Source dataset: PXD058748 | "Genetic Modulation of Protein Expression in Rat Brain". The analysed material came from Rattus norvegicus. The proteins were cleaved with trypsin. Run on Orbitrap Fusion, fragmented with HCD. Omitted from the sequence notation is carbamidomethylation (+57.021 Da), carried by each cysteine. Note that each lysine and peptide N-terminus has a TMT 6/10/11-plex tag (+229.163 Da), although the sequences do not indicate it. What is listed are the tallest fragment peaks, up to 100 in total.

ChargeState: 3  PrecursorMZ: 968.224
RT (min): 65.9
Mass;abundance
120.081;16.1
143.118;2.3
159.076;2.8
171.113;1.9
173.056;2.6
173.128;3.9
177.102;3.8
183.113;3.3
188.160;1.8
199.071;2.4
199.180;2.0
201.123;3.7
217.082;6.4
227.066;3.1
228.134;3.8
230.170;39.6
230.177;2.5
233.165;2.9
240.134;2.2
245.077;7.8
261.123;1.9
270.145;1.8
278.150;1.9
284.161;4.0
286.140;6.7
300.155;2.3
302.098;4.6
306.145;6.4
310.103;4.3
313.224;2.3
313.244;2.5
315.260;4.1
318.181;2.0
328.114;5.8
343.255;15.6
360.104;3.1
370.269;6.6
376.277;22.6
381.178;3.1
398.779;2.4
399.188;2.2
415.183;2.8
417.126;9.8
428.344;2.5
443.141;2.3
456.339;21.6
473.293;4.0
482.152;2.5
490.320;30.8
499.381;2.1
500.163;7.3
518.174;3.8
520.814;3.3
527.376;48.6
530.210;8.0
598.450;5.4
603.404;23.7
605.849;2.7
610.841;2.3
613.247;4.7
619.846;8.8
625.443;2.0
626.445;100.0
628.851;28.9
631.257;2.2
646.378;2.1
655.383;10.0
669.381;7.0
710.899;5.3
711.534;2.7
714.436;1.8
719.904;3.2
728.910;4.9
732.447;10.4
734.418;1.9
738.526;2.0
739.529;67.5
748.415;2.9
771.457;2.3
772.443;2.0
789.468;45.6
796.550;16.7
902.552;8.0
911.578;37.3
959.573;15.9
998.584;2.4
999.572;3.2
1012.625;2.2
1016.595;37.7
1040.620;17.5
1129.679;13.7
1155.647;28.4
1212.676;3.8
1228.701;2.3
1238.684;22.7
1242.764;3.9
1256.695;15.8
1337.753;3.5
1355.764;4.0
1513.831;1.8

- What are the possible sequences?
  LIAVIGDEDTVTGFLLGGIGELNK - 0.99

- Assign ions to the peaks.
  imm(F)	120.081
internal AV-CO	143.118
internal TG	159.076
internal AV	171.113
internal GD	173.056
internal TV-CO	173.128
internal TV-H2O	183.113
internal DT-H2O	199.071
internal TV	201.123
internal DT	217.082
internal DE-H2O	227.066
internal LN	228.134
whole tag	230.170
internal DE	245.077
internal IGD	286.140
internal IGE	300.155
internal GDE	302.098
internal TGF	306.145
a1+	315.260
internal GFL	318.181
b1+	343.255
internal DED	360.104
y1+	376.277
internal IGDE	415.183
internal GDED	417.126
a2+	428.344
b2+	456.339
y2-NH3+	473.293
y2+	490.320
a3+	499.381
b3+	527.376
a4+	598.450
y3+	603.404
b4+	626.445
a5+	711.534
y4-H2O+	714.436
y4+	732.447
b5+	739.529
y5-H2O+	771.457
y5-NH3+	772.443
y5+	789.468
b6+	796.550
y6+	902.552
b7+	911.578
y7+	959.573
y8-H2O+	998.584
y8-NH3+	999.572
a8+	1012.625
y8+	1016.595
b8+	1040.620
y9+	1129.679
b9+	1155.647
a10+	1228.701
b10-H2O+	1238.684
y10+	1242.764
b10+	1256.695
b11-H2O+	1337.753
b11+	1355.764
b13+	1513.831

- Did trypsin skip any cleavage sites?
  Count: 0.

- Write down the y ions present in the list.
  y1, y2, y3, y4, y5, y6, y7, y8, y9 and y10.

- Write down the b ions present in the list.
  b1, b2, b3, b4, b5, b6, b7, b8, b9, b10, b11 and b13.

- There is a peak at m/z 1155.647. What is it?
  m/z 1155.647 corresponds to b9+, i.e. the first 9 residues (LIAVIGDED), charge 1+.